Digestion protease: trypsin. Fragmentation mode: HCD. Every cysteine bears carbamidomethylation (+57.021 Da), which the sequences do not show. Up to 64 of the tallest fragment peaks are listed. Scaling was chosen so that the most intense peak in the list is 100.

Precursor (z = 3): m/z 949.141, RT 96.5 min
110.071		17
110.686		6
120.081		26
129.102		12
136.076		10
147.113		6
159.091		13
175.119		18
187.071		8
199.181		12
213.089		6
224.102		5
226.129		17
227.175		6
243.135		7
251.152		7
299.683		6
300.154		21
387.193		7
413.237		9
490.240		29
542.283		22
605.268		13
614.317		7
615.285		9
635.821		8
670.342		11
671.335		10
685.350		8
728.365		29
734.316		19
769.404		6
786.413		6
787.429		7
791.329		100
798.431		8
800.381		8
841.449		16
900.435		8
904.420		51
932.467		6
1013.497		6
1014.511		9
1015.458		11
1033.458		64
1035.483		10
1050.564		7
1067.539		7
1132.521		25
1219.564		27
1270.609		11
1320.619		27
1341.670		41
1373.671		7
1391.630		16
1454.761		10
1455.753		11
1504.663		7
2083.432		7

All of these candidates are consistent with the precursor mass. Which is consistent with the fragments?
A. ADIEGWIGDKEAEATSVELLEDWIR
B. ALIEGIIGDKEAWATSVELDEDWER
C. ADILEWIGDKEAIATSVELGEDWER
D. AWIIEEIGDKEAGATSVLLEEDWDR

ADILEWIGDKEAIATSVELGEDWER (C).

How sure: secure
Peaks accounted for:
159.091  Imm-W
175.119  y_1
187.071  b_2
199.181  int(IL-CO)
227.175  int(IL)
243.135  int(LE)
300.154  b_3
413.237  b_4
490.240  y_3
542.283  b_5
605.268  y_4
635.821  b_11++
671.335  b_12++
728.365  b_6
734.316  y_5
791.329  y_6
841.449  b_7
904.420  y_7
1013.497  b_9
1015.458  y_8-H2O
1033.458  y_8
1132.521  y_9
1219.564  y_10
1270.609  b_11
1320.619  y_11
1341.670  b_12
1391.630  y_12
1454.761  b_13
1455.753  b_13 M+1